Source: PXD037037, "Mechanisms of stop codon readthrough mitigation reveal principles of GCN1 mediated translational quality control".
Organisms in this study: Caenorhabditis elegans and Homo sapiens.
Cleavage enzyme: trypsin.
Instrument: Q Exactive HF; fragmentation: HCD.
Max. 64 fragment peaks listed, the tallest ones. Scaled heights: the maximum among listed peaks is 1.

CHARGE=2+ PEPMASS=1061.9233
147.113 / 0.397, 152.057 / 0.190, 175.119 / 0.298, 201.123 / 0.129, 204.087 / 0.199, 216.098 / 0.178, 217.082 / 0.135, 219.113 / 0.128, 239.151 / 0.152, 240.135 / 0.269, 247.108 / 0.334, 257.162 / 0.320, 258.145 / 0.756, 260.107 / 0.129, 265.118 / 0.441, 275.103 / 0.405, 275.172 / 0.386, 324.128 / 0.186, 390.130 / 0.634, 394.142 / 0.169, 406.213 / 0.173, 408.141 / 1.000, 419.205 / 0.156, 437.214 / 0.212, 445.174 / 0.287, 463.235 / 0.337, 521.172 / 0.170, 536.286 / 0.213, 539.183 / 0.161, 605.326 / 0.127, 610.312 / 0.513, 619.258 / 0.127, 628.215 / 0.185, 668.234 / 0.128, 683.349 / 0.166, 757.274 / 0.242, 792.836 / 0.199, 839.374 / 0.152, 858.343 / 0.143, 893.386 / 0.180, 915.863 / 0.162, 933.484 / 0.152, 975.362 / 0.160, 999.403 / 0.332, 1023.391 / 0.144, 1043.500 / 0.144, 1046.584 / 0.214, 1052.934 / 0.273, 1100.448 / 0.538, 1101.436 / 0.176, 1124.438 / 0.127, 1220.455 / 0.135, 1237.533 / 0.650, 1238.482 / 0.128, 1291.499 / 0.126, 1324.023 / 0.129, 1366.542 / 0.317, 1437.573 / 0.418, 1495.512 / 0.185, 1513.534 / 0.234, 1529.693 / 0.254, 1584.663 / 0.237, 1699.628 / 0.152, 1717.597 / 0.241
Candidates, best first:
* EYDMFAEHTC(+57.02)NDFGMQK (secure, 99%)
Molecular formula: C90H127N23O31S3; Error: +4.2 ppm; Explained intensity: 59%; Bond coverage: 14 of 16; Protein: Propionyl-CoA carboxylase beta chain, mitochondrial (pccb-1, Q20676); Residues: 79-95; Stretches of unproven order: E1-Y2, N11-D12
Interpreted peaks: [(147.113, "y1"), (219.113, "int. FA"), (257.162, "y2-H2O"), (258.145, "y2-NH3"), (260.107, "int. MQ"), (265.118, "a2"), (275.103, "b2-H2O"), (275.172, "y2"), (390.130, "b3-H2O"), (394.142, "int. DMF"), (406.213, "y3"), (408.141, "b3"), (463.235, "y4"), (521.172, "b4-H2O"), (539.183, "b4"), (610.312, "y5"), (619.258, "y10++"), (668.234, "b5-H2O"), (792.836, "y13++"), (839.374, "y7"), (858.343, "y14++"), (915.863, "y15++"), (999.403, "y8"), (1023.391, "b8"), (1100.448, "y9"), (1124.438, "b9"), (1366.542, "y11"), (1437.573, "y12"), (1495.512, "b12-H2O"), (1513.534, "b12"), (1584.663, "y13"), (1699.628, "b14-H2O")]